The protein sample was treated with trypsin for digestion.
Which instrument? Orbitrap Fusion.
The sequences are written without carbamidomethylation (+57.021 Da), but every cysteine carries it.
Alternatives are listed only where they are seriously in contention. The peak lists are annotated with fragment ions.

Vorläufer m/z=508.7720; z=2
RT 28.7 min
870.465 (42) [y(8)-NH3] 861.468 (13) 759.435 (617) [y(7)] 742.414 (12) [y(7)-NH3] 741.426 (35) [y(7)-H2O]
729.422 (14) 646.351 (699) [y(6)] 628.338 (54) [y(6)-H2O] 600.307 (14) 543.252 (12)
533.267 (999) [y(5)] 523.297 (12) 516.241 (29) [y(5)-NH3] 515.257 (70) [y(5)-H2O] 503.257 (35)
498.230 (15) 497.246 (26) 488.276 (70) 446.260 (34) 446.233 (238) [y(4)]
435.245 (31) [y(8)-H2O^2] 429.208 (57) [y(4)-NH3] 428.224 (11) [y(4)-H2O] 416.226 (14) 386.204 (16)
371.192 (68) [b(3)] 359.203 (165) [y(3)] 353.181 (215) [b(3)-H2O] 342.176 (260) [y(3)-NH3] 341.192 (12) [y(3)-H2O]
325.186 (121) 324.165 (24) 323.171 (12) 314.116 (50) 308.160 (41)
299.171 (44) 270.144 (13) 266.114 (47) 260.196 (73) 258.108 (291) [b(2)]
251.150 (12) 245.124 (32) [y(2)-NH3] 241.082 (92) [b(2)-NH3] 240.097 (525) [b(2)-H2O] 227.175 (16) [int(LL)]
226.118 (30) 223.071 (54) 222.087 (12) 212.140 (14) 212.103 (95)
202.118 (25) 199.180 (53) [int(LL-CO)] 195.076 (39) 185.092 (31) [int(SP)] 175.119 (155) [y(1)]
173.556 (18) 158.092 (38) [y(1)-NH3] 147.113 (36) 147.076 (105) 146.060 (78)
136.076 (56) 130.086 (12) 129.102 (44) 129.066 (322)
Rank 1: EQLLSSPSR
Probability: 99%
PTMs: none; Molecular formula: C42H73N13O16; Precursor error: -0.4 ppm